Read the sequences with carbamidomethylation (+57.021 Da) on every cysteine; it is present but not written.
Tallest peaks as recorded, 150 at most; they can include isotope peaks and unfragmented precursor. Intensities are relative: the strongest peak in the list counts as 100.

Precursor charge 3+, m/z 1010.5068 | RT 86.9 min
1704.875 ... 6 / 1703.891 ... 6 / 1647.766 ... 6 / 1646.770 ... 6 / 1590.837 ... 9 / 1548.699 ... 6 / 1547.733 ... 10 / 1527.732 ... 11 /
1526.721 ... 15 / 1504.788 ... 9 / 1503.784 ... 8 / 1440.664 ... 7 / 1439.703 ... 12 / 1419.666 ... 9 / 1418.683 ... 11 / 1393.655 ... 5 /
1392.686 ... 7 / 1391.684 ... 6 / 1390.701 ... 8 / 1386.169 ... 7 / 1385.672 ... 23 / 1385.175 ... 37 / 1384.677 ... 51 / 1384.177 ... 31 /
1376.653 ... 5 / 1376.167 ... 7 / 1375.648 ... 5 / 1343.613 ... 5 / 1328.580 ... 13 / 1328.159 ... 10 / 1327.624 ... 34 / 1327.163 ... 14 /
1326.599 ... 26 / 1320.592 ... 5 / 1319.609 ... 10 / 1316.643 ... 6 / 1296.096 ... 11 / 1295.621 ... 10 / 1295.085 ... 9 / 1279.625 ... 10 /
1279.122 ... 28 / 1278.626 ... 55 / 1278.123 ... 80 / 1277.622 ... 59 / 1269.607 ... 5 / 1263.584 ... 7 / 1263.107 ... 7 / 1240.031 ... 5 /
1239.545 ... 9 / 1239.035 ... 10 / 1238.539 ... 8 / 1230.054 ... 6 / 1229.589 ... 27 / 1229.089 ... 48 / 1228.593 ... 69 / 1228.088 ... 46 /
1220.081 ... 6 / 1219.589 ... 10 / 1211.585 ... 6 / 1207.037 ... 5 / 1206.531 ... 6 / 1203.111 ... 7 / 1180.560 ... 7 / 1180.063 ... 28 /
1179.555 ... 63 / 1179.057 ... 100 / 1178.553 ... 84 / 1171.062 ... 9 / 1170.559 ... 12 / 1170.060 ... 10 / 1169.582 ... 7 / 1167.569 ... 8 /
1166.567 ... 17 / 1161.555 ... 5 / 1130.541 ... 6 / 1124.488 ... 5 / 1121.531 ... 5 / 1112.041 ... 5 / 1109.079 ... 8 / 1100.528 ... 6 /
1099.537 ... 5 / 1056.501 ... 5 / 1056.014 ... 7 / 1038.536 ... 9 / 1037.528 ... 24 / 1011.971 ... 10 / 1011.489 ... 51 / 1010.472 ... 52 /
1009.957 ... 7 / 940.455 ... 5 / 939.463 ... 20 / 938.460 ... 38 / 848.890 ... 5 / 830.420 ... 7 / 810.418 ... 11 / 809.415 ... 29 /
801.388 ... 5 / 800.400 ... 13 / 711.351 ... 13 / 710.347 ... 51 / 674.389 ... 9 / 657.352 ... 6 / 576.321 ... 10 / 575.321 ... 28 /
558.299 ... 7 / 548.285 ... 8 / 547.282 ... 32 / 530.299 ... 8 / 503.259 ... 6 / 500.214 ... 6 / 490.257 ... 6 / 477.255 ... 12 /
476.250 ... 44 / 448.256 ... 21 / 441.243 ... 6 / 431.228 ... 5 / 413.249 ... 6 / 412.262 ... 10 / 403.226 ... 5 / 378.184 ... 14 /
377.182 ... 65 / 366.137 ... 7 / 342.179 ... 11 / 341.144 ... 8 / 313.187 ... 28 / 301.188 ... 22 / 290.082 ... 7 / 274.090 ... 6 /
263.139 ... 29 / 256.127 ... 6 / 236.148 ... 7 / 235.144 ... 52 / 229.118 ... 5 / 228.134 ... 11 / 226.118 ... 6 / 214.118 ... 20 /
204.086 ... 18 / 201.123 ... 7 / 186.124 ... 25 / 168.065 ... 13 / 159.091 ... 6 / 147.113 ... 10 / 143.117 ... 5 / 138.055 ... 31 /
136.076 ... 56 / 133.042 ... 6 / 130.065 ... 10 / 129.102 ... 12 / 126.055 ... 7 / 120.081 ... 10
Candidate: YVNVVVPGRNEYLSLCEVEVYGSRLD [secure]
Modified residues: only the fixed ones; Monoisotopic mass: 3028.4964 Da; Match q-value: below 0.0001; Protein match: F5/8 type C domain-containing protein (LOC127367577, A0A8C4DJV4); Location: 284-309; Precursor neutral mass: 3028.499 Da; Stretches of unproven order: Y1-V2, P7-Y12, R24-D26
Labelled peaks: y20++ 13C 1179.057; y20++ 1178.553; y22++ 13C 1278.123; y21++ 13C 1228.593; b3 377.182; y20++ 13C2 1179.555; y22++ 1277.622; Y immonium 136.076; y22++ 13C2 1278.626; a2 235.144; y6 710.347; y24++ 13C 1384.677; y21++ 13C2 1229.089; y21++ 1228.088; b4 476.250; y8 938.460; y24++ 13C2 1385.175; y5 547.282; y24++ 1384.177; y7 809.415; b2 263.139; y22++ 13C3 1279.122; internal-VNV 313.187; y20++ 13C3 1180.063; b5 575.321; y21++ 13C3 1229.589; y11 1326.599; internal-VN-CO 186.124; y9 1037.528; y24++ 13C3 1385.672; a4 448.256; y8 13C 939.463; internal-VN 214.118; y10 1166.567; y13 1526.721; b3 13C 378.184; y23++ 1327.163; y6 13C 711.351; b4 13C 477.255; y12 1439.703; y20-NH3++ 13C 1170.559; y7 13C 810.418; y13 13C 1527.732; y20-NH3++ 1170.060; y21-NH3++ 1219.589; b5 13C 576.321; y20-NH3++ 13C2 1171.062; b13 13C 1504.788; b6 674.389; y9 13C 1038.536; b14 1590.837; y10 13C 1167.569; y5 13C 548.285; b12 1390.701; b13 1503.784; internal-LS 201.123; internal-CE 290.082; y20-H2O++ 1169.582; b5-NH3 558.299; a2 13C 236.148; y4 490.257; b15 1703.891; b6-NH3 657.352; C(cam) immonium 133.042; y21-NH3++ 13C 1220.081; y24-NH3++ 1375.648; y3 403.226; y2-H2O 229.118

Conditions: Taxonomy: Dicentrarchus labrax. Sample details: material: blood serum. The peptides come from proteins digested with trypsin. Run on Orbitrap Exploris 480.